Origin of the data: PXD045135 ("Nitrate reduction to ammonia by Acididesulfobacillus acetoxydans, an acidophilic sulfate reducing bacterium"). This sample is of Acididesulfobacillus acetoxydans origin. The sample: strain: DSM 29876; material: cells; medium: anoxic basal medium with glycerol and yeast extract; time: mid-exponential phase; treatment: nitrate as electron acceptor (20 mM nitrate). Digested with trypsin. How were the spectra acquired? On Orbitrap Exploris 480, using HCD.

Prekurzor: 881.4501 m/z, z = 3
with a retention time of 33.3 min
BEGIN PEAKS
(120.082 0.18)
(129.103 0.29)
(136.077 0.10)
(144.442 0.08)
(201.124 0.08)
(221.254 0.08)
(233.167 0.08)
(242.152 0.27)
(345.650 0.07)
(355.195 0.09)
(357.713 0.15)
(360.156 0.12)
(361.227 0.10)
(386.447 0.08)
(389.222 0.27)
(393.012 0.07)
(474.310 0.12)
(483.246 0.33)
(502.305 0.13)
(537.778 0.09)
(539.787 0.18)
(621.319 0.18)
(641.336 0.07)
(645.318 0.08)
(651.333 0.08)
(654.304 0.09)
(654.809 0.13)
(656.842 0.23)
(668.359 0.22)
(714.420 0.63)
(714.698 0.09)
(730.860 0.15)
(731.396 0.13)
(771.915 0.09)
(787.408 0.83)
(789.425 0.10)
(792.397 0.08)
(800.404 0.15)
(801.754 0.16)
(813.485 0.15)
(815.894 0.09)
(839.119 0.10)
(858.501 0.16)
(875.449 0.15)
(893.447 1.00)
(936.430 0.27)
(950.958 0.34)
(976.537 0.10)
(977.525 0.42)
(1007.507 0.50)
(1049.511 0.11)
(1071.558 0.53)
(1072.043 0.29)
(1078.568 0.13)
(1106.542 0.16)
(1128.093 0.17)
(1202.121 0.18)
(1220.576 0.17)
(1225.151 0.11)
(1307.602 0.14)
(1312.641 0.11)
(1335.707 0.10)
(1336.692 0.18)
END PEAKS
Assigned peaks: immonium F (120.082), y1-H2O (129.103), immonium Y (136.077), b2 (201.124), y7++ (357.713), int. PFD (360.156), y10-NH3++ (537.778), b12++ (654.304), b12++ isotope (654.809), y12++ (668.359), y7 (714.420), y8 (813.485), precursor-H2O+++ (875.449), b8 (936.430), y9 (976.537), b9 (1049.511), b10 (1106.542), b11 (1220.576), b12 (1307.602), y12 (1335.707)
Putative peptide: SLRMEGFDLGNSPFDYVPEKVGGK
Est. probability: 90%
Modifications: none | Formula: C118H180N30O37S | Calculated mass: 2641.2846 Da | Matched intensity: 28% | Cleavages seen: 9 of 23 | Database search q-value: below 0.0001 | Protein match: Probable 2-phosphosulfolactate phosphatase (comB, A0A8S0Y060) | Position in protein: 100-123 | Precursor neutral mass: 2641.328 Da | Order taken from the database: S1-L2, R3-D8, P13-D15, P18-K24
Likely co-fragmented peptide: GAIFLKIDPDIPSSDREPEQFLR [z=3] - b3 (242.152), b4 (389.222), b5 (502.305), y6 (789.425)